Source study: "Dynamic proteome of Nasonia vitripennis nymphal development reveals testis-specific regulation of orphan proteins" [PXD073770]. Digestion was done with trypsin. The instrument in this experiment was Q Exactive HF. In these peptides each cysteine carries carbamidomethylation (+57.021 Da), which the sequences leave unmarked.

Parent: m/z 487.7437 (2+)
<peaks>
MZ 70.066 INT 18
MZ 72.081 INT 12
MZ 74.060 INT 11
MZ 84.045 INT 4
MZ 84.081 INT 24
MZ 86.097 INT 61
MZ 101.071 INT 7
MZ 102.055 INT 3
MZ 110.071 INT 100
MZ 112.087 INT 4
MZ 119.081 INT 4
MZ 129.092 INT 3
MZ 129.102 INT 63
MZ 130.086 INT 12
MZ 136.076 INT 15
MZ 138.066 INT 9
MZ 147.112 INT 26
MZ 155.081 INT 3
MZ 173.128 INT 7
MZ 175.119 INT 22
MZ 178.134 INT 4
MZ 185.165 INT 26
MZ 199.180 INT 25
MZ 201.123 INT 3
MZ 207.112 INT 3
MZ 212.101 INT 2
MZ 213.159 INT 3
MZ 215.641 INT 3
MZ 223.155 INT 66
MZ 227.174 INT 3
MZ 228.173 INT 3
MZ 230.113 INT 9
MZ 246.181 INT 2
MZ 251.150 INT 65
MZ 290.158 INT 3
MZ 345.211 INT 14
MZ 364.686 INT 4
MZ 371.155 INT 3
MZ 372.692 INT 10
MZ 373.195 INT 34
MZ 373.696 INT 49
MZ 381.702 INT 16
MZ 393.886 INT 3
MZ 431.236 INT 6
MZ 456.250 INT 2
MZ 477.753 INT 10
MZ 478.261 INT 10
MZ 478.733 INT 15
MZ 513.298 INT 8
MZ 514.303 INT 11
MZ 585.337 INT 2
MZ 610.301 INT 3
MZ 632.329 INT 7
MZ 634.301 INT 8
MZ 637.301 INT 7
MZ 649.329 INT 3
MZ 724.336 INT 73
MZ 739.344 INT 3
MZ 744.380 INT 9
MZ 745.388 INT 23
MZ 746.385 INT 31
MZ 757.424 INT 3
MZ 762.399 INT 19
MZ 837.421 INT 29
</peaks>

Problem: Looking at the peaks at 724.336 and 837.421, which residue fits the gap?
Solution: The two peaks differ by 113.085; this matches leucine or isoleucine (L/I), residue mass 113.084.

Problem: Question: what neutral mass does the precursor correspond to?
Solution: It comes to 973.473 Da, via (m/z − 1.00728) × 2.

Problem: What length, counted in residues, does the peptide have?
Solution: Its length is 8 residues.

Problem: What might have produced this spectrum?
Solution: HLSNQYGR
Probability: 98%
Could also be: none close

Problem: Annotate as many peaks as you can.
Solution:
  110.071 immonium H
  724.336 y6
  223.155 a2
  251.150 b2
  86.097 immonium L/I
  837.421 y7
  175.119 y1
  136.076 immonium Y
  478.733 prec-H2O^2
  101.071 immonium Q
  637.301 y5
  173.128 internal LS-CO
  84.045 immonium Q-NH3
  112.087 immonium R-NH3
  201.123 internal LS